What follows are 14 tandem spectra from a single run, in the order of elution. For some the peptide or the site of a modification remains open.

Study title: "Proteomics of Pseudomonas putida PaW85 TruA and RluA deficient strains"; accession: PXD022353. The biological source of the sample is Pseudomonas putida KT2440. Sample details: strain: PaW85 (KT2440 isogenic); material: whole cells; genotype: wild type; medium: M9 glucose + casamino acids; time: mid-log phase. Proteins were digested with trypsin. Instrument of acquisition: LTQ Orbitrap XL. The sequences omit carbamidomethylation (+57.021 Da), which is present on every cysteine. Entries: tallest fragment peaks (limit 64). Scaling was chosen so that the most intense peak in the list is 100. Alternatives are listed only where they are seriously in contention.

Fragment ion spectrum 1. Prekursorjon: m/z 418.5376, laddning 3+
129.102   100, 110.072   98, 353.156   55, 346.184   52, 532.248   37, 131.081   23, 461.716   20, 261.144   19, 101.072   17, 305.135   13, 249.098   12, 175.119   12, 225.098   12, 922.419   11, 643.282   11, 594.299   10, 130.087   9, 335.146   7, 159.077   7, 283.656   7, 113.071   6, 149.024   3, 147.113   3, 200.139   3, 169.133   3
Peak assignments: y1 at 175.119 | y3 at 346.184 | y5 at 532.248 | b2 at 159.077 | b6 at 594.299 | y6-17 at 643.282 | a2 at 131.081 | Imm-Q at 101.072 | Imm-H at 110.072
Match: GTQHVAQDAGNR
Est. probability: 0.90

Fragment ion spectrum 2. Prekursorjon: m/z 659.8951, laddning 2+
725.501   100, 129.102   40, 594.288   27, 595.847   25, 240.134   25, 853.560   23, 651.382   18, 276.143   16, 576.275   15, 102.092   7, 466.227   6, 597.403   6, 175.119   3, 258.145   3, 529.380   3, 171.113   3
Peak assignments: y4 at 529.380 | y6 at 725.501 | y7 at 853.560 | b4 at 466.227 | b5 at 594.288 | y1-18 at 129.102 | b5-18 at 576.275 | precursor-17^2 at 651.382 | internal EK-18 at 240.134 | internal EK at 258.145
Match: [Gln->pyro-Glu]-QPEKQPVIIRK
Est. probability: 0.90

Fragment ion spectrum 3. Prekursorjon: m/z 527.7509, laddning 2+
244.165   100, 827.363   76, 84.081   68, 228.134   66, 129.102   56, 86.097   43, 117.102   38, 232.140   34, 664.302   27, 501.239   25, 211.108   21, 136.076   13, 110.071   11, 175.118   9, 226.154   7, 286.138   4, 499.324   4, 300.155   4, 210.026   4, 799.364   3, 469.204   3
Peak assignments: y1 at 175.118 | y2 at 232.140 | y5 at 501.239 | y6 at 664.302 | y7 at 827.363 | b2 at 228.134 | y8-18^2 at 469.204 | b2-17 at 211.108 | Imm-Y at 136.076
Match: VQYYGPDGR
Est. probability: 0.99

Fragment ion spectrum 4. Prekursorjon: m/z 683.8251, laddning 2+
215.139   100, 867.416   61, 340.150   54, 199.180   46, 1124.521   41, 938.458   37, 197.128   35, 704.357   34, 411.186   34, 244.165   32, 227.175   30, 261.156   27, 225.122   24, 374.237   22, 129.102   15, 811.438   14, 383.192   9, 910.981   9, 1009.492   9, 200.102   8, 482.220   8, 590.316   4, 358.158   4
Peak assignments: y3 at 261.156 | y4 at 374.237 | y6 at 590.316 | y7 at 704.357 | y8 at 867.416 | y9 at 938.458 | y10 at 1009.492 | y11 at 1124.521 | b3 at 358.158 | y1-18 at 129.102 | b2-18 at 225.122 | b3-18 at 340.150 | b4-18 at 411.186 | b5-18 at 482.220 | a2 at 215.139
Match: EIDAAYNTDIGGK
Est. probability: 0.99

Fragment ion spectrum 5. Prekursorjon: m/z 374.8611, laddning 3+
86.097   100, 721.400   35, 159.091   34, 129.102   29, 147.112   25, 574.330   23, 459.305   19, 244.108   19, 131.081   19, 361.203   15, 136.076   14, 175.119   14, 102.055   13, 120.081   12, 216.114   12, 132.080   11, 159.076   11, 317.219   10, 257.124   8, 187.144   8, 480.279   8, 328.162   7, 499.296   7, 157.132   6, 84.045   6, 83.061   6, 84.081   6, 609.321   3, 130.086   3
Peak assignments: y1 at 175.119 | y4 at 459.305 | y5 at 574.330 | y6 at 721.400 | y6^2 at 361.203 | b2 at 159.076 | a2 at 131.081 | Imm-K-17 at 84.081 | Imm-F at 120.081 | Imm-W at 159.091
Match: ASGWFDGVKR
Est. probability: 0.99

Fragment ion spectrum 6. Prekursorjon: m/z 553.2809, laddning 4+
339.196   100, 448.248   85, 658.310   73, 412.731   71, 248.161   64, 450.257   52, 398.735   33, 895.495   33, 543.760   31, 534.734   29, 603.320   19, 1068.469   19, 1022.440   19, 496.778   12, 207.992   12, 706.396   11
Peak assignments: y2 at 248.161 | y8 at 1022.440 | y11^2 at 658.310 | b4 at 450.257 | b6^2 at 339.196 | b7^2 at 412.731 | b8 at 895.495 | b8^2 at 448.248 | b9^2 at 496.778
Match: GRVHINFAPPVTEYHEDTK
Est. probability: 0.90

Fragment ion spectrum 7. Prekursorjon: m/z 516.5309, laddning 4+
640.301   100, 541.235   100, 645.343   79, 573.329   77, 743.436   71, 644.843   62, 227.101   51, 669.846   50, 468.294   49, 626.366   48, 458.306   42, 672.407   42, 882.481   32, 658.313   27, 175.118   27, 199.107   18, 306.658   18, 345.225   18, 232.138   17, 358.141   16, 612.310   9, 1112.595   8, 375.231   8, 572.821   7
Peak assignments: y1 at 175.118 | y3 at 375.231 | y7 at 882.481 | y9 at 1112.595 | y11^2 at 669.846 | b6 at 626.366 | y10-18^2 at 612.310
Match: VVKGNQVPEMVEQLHSIR
Est. probability: 0.90

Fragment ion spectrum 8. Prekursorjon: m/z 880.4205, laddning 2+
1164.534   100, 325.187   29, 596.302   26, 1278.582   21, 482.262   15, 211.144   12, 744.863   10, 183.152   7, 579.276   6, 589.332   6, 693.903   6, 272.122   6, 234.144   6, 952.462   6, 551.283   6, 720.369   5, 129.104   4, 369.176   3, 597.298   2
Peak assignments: y2 at 234.144 | y6 at 589.332 | y7 at 720.369 | y9 at 952.462 | y11 at 1164.534 | y12 at 1278.582 | y14^2 at 744.863 | b3 at 272.122 | b4 at 369.176 | b5 at 482.262 | b6 at 596.302 | b6-17 at 579.276 | a2 at 129.104 | internal PL at 211.144 | internal PLN at 325.187
Match: VGDPLNPDTMMGAQVSK
Est. probability: 0.99

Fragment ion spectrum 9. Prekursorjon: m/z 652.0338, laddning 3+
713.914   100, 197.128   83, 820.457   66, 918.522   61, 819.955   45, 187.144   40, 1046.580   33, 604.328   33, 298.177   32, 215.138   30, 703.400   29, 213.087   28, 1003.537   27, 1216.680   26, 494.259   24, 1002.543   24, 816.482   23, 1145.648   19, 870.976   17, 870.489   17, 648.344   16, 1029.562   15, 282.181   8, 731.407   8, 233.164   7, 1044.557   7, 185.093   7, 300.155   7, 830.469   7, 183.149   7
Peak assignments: y8 at 918.522 | y9 at 1046.580 | y10 at 1145.648 | y11 at 1216.680 | y13^2 at 713.914 | y15^2 at 819.955 | b2 at 215.138 | y9-17 at 1029.562 | b2-18 at 197.128 | b3-18 at 298.177 | a2 at 187.144 | internal PD-28 at 185.093 | internal PD at 213.087 | internal PIA at 282.181 | internal TTP at 300.155 | internal PDPIA at 494.259 | y15^2 isotope at 820.457
Match: LTTPDPIAVQSTLNDLKK
Est. probability: 0.85
Likely interfering peptide: FIDVVIVDTAGR, charge 2, m/z 652.86; its peaks: y7 at 731.407 | y8 at 830.469 | b9 at 1002.543 | y10 at 1044.557

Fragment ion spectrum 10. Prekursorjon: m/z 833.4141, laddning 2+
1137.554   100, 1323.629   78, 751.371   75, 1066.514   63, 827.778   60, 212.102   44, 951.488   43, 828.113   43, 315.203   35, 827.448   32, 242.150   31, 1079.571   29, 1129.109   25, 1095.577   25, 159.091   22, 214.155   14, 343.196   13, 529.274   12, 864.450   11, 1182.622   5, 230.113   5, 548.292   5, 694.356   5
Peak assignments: y6 at 694.356 | y7 at 751.371 | y8 at 864.450 | y9 at 951.488 | y10 at 1066.514 | y11 at 1137.554 | y12 at 1323.629 | b3 at 230.113 | b4 at 343.196 | b5 at 529.274 | b3-18 at 212.102 | a4 at 315.203 | Imm-W at 159.091
Match: ATGLWADSLGGAVYER
Est. probability: 0.99

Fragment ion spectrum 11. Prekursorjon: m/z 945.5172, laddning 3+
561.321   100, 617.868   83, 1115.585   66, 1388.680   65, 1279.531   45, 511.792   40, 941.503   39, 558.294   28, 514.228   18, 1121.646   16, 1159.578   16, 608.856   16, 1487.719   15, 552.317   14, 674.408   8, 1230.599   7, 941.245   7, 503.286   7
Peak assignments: y10 at 1115.585 | y10^2 at 558.294 | y11 at 1230.599 | y13 at 1388.680 | y14 at 1487.719 | b10^2 at 511.792 | b11 at 1121.646 | b11^2 at 561.321 | b12^2 at 617.868 | b13^2 at 674.408 | b10-17^2 at 503.286 | b11-18^2 at 552.317 | b12-18^2 at 608.856
Match: QQGLRTPGLAVILVGTDPASQVYVSHK
Est. probability: 0.90

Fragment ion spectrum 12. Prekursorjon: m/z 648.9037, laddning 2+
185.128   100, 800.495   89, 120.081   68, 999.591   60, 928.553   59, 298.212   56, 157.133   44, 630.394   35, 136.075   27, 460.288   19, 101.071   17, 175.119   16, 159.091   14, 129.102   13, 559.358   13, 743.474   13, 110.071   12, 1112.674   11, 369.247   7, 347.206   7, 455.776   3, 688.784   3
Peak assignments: y1 at 175.119 | y3 at 347.206 | y4 at 460.288 | y5 at 559.358 | y6 at 630.394 | y7 at 743.474 | y8 at 800.495 | y9 at 928.553 | y10 at 999.591 | y11 at 1112.674 | b2 at 185.128 | b3 at 298.212 | b4 at 369.247 | y9-18^2 at 455.776 | a2 at 157.133 | Imm-Q at 101.071
Match: ALLAQGLAVLATR
Est. probability: 0.99

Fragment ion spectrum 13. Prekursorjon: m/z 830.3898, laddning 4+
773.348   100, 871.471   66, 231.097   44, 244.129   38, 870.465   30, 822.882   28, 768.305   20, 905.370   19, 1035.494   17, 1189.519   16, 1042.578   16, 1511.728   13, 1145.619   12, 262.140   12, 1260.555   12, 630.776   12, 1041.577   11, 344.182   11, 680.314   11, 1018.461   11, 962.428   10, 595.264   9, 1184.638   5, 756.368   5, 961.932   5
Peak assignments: y2 at 262.140 | y7 at 768.305 | y8 at 905.370 | y9 at 1018.461 | y11 at 1189.519 | y11^2 at 595.264 | y12 at 1260.555 | y12^2 at 630.776 | y13^2 at 680.314 | y15^2 at 773.348 | y16^2 at 822.882 | y18^2 at 961.932 | b2 at 231.097 | b3 at 344.182 | b9 at 1035.494 | b13 at 1511.728 | b13^2 at 756.368 | y2-18 at 244.129 | y18^2 isotope at 962.428
Match: TELLDKGYDFTLDYVGEVAGNLHGGYNDDK
Est. probability: 0.90

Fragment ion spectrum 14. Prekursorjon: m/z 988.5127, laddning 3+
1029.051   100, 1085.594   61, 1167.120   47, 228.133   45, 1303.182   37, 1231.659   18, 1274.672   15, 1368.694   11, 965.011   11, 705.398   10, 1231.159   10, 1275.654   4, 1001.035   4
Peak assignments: y12^2 at 705.398 | y17^2 at 965.011 | y19^2 at 1029.051 | y20^2 at 1085.594 | y21^2 at 1167.120 | y22^2 at 1231.159 | y23^2 at 1274.672 | y24^2 at 1303.182 | y25^2 at 1368.694 | b2 at 228.133 | y22^2 isotope at 1231.659
Match: LNMGSQYLGAFTVGDQLLWGAAEPLRR
Est. probability: 0.45
Not ruled out: LNMGSQYIGAFTVGDQLLWGAAEPLRR 0.45
The I/L forms fit the peaks equally well.